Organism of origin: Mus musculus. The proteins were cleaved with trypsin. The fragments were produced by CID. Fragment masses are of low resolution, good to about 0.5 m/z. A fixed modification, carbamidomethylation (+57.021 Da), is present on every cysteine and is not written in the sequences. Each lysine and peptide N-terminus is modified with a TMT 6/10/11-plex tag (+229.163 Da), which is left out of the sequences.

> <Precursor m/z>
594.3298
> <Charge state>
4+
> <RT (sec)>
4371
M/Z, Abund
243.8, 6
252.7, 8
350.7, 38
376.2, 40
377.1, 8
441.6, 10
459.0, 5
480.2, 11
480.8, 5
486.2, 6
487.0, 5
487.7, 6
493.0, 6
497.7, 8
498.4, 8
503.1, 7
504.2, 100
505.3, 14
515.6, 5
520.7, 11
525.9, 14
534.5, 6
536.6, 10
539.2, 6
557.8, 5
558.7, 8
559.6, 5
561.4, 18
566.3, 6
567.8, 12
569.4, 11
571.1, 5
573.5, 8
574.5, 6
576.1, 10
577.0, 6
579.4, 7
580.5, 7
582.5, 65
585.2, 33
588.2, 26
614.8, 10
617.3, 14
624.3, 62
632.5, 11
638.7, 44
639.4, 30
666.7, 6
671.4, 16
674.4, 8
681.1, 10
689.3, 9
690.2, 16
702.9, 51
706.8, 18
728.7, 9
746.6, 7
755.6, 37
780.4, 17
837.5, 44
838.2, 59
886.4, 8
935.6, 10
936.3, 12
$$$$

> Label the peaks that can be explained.
376.2,y1 +K
504.2,y2 +Q
252.7,y2++
350.7,y4++ +PV
480.2,b6++
579.4,b8++ +PT
614.8,b9++ +A
671.4,b10++ +L
706.8,b11++ +A
780.4,b12++ +F
838.2,b13++ +D
886.4,b14++ +P
936.3,b15++ +V
377.1,y1 isotope
505.3,y2 isotope

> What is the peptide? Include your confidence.
#1 HGFPYQPTALAFDPVQK - 99%

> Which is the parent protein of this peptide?
Syntaxin-binding protein 5-like (Stxbp5l, Q5DQR4), residues 66 to 82.

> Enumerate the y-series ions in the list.
y1, y2 and y4.

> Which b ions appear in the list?
b6, b8, b9, b10, b11, b12, b13, b14 and b15.